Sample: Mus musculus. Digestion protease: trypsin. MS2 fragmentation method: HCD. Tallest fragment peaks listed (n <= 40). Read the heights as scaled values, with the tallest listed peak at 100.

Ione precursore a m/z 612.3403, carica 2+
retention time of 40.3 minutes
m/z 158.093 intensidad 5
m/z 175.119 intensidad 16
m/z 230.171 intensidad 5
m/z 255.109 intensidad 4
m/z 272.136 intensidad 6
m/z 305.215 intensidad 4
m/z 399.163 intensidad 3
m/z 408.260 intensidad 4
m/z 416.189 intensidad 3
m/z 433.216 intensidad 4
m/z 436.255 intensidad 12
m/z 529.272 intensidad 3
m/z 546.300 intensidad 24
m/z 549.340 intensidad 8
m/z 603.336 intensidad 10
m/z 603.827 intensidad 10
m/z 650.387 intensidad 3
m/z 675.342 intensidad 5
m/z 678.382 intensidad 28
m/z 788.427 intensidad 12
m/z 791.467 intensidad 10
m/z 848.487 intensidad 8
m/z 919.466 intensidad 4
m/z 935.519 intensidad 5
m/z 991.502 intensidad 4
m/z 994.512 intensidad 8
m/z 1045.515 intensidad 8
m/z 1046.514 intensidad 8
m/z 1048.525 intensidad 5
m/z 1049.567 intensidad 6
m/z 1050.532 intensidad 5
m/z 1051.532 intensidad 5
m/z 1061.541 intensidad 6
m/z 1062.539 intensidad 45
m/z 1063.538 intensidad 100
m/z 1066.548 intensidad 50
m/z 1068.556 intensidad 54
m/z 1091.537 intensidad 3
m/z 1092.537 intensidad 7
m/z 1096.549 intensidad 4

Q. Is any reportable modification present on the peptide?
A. Yes, report a TMTpro tag on the N-terminus.

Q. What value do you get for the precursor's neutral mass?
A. 1222.666 Da [(m/z − 1.00728) × 2].

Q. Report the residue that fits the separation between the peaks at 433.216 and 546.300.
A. The interval measures 113.084 and matches leucine or isoleucine (L/I), residue mass 113.084.

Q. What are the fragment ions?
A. 175.119 is y1+ +R, 433.216 is y4+ +GSN, 546.300 is y5+ +L, 675.342 is y6+ +E, 788.427 is y7+ +L, 436.255 is b1+ +[+304.2071]-M, 549.340 is b2+ +L, 678.382 is b3+ +E, 791.467 is b4+ +L, 848.487 is b5+ +G, 935.519 is b6+ +S, 1049.567 is b7+ +N, 158.093 is y1-NH3+, 272.136 is y2-NH3+, 416.189 is y4-NH3+, 529.272 is y5-NH3+, 408.260 is a1+, 650.387 is a3+, 603.336 is parent-H2O++, 603.827 is parent-NH3++, 305.215 is intact tag

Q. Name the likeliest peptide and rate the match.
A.
1. [+304.2071]-MLELGSNR, probability 99%

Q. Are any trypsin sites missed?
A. None were missed.

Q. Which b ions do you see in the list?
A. b1, b2, b3, b4, b5, b6 and b7.

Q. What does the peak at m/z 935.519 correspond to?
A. m/z 935.519 is due to b6+, that is, the first 6 residues (MLELGS), charge 1+.

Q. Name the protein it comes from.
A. Protein phosphatase 1 regulatory subunit 7 (Ppp1r7, Q3UM45), residues 191 to 198.